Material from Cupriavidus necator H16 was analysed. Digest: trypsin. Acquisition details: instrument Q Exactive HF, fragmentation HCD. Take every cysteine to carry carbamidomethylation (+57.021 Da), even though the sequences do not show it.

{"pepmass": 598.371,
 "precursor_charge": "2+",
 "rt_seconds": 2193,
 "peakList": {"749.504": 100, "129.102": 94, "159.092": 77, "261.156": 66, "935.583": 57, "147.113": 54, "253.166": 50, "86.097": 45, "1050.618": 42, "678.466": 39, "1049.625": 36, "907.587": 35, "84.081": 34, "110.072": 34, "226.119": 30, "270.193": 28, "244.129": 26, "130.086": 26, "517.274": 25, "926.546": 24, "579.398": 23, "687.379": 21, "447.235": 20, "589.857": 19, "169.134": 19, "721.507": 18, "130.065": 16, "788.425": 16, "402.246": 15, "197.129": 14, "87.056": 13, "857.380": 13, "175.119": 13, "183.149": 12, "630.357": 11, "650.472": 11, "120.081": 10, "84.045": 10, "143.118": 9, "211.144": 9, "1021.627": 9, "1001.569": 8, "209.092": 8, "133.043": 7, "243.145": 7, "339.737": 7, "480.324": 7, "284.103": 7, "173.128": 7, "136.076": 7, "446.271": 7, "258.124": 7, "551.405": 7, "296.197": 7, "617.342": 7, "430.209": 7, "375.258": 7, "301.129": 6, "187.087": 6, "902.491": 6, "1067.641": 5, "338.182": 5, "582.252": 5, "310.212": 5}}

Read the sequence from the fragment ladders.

Precursor record: m/z 598.371 | charge 2+ | neutral mass 1194.727 Da.

For the y series, read from the C-terminus and start from water plus a proton (19.018):
y1 147.113: +128.095 = K
y2 261.156: +114.043 = N
y3 447.235: +186.079 = W
y5 617.342: +170.107 = possibly A + V, or G + L/I (order not shown)
y? 926.546: +309.204 = a stretch that the mass alone does not identify
The whole peptide (MH+) lies 269.19 above the last y ion, matching possibly L/I + R (order not shown)

b ions read from the N-terminal end; the starting point is a proton (1.007):
b2 270.193: +269.186 = possibly L/I + R (order not shown)
b4 480.324: +210.131 = possibly L/I + P (order not shown)
b5 579.398: +99.074 = V
b6 678.466: +99.068 = V
b7 749.504: +71.038 = A
b8 935.583: +186.079 = W
b9 1049.625: +114.042 = N
From the last b ion up to MH+ less water: 128.10 = K

Partial sequence: (269.186 Da)(210.131 Da)VVAWNK.

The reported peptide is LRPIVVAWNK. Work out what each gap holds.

269.186: LR, 269.185 by calculation
210.131: PI, 210.137 by calculation
Peptide mass: 1194.724 Da (calculated).

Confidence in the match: confident, 99%
Annotation:
m/z 749.504: b7
m/z 129.102: y1-18
m/z 159.092: immonium W
m/z 261.156: y2
m/z 935.583: b8
m/z 147.113: y1
m/z 253.166: b2-17
m/z 86.097: immonium L/I
m/z 678.466: b6
m/z 1049.625: b9
m/z 907.587: a8
m/z 84.081: immonium K-17
m/z 270.193: b2
m/z 244.129: y2-17
m/z 130.086: y1-17
m/z 926.546: y8
m/z 579.398: b5
m/z 447.235: y3
m/z 589.857: p-17^2
m/z 721.507: a7
m/z 87.056: immonium N
m/z 183.149: int(PI-28)
m/z 650.472: a6
m/z 211.144: int(PI)
m/z 1021.627: a9
m/z 243.145: y2-18
m/z 339.737: b6^2
m/z 480.324: b4
m/z 258.124: int(AW)
m/z 551.405: a5
m/z 617.342: y5
m/z 430.209: y3-17
m/z 375.258: b7^2
m/z 301.129: int(WN)
m/z 310.212: int(PIV)